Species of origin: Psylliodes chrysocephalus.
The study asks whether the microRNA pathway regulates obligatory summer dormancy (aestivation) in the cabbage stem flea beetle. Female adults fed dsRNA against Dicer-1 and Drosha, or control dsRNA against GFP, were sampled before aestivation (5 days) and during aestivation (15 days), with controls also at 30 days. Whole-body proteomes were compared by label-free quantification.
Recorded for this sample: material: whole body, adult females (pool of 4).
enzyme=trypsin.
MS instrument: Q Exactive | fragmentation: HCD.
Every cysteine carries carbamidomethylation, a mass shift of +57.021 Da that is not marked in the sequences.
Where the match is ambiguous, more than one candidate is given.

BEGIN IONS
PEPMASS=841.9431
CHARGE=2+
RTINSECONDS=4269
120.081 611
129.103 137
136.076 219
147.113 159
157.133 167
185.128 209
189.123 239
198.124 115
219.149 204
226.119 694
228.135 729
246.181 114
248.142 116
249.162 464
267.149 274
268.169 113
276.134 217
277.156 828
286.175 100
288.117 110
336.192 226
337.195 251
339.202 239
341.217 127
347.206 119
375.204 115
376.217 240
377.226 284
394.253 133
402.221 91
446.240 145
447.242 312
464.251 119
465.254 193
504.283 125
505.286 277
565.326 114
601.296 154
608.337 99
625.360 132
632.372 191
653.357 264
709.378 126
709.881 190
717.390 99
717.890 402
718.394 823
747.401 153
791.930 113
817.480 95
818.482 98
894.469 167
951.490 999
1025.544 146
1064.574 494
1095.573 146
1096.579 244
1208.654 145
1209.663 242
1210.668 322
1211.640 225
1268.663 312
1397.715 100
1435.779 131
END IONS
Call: ALTEGFLGFDATIATR - 99%
Mods: none
Elemental formula: C76H119N19O24
Theoretical neutral mass: 1681.8675 Da
Intensity explained: 28%
Cleavages seen: 10 of 15
Protein: PPM-type phosphatase domain-containing protein (PSYICH_LOCUS5333, A0A9P0CQX6)
Taxon: Psylliodes chrysocephalus
Measured neutral mass: 1681.872 Da
Order taken from the database: A1-L2, A11-I13, A14-R16
Peak assignments: [(951.490, "y9"), (120.081, "immonium F"), (1064.574, "y10"), (1268.663, "y12"), (1211.640, "y11"), (185.128, "b2"), (632.372, "y6"), (157.133, "a2"), (894.469, "y8"), (601.296, "b6-H2O"), (747.401, "y7"), (347.206, "y3"), (375.204, "internal GFLG"), (268.169, "b3-H2O"), (288.117, "internal TEG"), (286.175, "b3"), (1397.715, "y13")]